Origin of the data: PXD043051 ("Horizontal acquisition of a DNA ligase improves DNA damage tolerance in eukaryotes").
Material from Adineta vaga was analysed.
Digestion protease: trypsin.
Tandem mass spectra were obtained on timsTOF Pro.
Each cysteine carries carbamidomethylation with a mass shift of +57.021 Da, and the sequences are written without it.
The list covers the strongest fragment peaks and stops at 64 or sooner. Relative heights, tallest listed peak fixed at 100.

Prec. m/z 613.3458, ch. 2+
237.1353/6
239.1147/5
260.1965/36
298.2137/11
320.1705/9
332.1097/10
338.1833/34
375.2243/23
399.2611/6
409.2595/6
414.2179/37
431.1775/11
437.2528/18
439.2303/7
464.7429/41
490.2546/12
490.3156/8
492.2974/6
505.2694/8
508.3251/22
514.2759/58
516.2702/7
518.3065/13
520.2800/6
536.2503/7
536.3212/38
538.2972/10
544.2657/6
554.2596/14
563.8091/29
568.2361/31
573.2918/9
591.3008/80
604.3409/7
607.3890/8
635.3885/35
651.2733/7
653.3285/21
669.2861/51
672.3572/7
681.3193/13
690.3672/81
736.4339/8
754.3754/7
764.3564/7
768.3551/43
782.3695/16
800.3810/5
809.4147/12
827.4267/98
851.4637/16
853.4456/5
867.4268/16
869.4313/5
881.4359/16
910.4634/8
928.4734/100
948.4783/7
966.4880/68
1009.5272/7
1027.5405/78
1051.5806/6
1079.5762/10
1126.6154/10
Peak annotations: {"237.1353": "internal-HV", "239.1147": "internal-TH", "260.1965": "y2", "298.2137": "b3", "320.1705": "internal-VTH-H2O", "332.1097": "internal-TS[Formyl]D", "338.1833": "internal-VTH", "375.2243": "y3", "399.2611": "b4", "414.2179": "y7++", "431.1775": "internal-VTS[Formyl]D", "437.2528": "internal-VVTH", "439.2303": "internal-THVT", "464.7429": "y8++", "490.2546": "y4", "505.2694": "y9-H2O++", "508.3251": "a5", "514.2759": "y9++", "518.3065": "b5-H2O", "536.3212": "b5", "563.8091": "y10++", "573.2918": "y5-H2O", "591.3008": "y5", "604.3409": "precursor-H2O++", "635.3885": "b6", "672.3572": "y6-H2O", "690.3672": "y6", "736.4339": "b7", "809.4147": "y7-H2O", "827.4267": "y7", "851.4637": "b8", "910.4634": "y8-H2O", "928.4734": "y8", "948.4783": "b9-H2O", "966.4880": "b9", "1009.5272": "y9-H2O", "1027.5405": "y9", "1051.5806": "a10", "1079.5762": "b10", "1126.6154": "y10"}
Interpretation: VVVTHVTS[Formyl]DLK
Estimated probability: 0.85
Not ruled out: anything else (0.15)
Molecular formula: C54H92N14O18; Error: +4.6 ppm; Share of listed intensity explained: 77%; Bonds covered: 10 of 10; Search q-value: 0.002; Observed mass: 1224.677 Da